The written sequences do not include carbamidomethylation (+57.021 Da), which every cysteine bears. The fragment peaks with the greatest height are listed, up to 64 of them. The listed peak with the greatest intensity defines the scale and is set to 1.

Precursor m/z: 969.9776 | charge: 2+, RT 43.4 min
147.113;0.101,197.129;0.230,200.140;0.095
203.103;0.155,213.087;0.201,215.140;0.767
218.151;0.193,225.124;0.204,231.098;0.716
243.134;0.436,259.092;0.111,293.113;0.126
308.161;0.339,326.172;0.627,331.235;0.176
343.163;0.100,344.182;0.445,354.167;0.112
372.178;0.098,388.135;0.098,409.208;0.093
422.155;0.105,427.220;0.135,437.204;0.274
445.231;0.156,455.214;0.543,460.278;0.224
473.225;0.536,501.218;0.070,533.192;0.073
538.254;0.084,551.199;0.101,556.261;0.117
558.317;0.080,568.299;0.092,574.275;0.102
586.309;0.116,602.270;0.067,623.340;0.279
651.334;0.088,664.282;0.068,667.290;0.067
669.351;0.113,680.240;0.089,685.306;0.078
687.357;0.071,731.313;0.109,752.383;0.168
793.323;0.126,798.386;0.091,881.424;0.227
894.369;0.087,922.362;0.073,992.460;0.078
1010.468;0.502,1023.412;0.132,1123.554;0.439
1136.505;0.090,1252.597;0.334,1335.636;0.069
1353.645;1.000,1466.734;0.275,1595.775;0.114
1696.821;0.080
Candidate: EITEITEIEEEYEIAK, firm, 99%
Chemical formula: C85H135N17O34
Share of listed intensity explained: 80%
Backbone bonds with an ion: 14 of 15
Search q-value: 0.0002
Precursor neutral mass: 1937.941 Da
Fragment assignments: 147.113 (y1 +K), 218.151 (y2 +A), 331.235 (y3 +I), 460.278 (y4 +E), 623.340 (y5 +Y), 752.383 (y6 +E), 881.424 (y7 +E), 1010.468 (y8 +E), 1123.554 (y9 +I), 1252.597 (y10 +E), 1353.645 (y11 +T), 1466.734 (y12 +I), 1595.775 (y13 +E), 798.386 (y13²⁺), 1696.821 (y14 +T), 243.134 (b2 +EI), 344.182 (b3 +T), 473.225 (b4 +E), 586.309 (b5 +I), 687.357 (b6 +T), 200.140 (y2-H2O), 992.460 (y8-H2O), 1335.636 (y11-H2O), 225.124 (b2-H2O), 326.172 (b3-H2O), 455.214 (b4-H2O), 568.299 (b5-H2O), 669.351 (b6-H2O), 215.140 (a2), 445.231 (a4), 558.317 (a5), 203.103 (int(TE-CO)), 213.087 (int(TE-H2O)), 231.098 (int(TE)), 259.092 (int(EE)), 293.113 (int(EY)), 354.167 (int(EIE-H2O)), 372.178 (int(EIE)), 388.135 (int(EEE)), 422.155 (int(EEY)), 501.218 (int(EIEE)), 551.199 (int(EEEY))

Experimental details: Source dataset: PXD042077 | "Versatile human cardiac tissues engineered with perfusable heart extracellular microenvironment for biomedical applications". The sample analysed here came from Sus scrofa domesticus. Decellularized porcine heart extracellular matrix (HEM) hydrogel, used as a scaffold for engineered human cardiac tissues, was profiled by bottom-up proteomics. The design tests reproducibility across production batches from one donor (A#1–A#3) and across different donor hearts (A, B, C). Experimental condition: material: decellularized heart extracellular matrix hydrogel. Digestion protease: trypsin. Peptides were fragmented with HCD and the spectra were recorded on Q Exactive HF.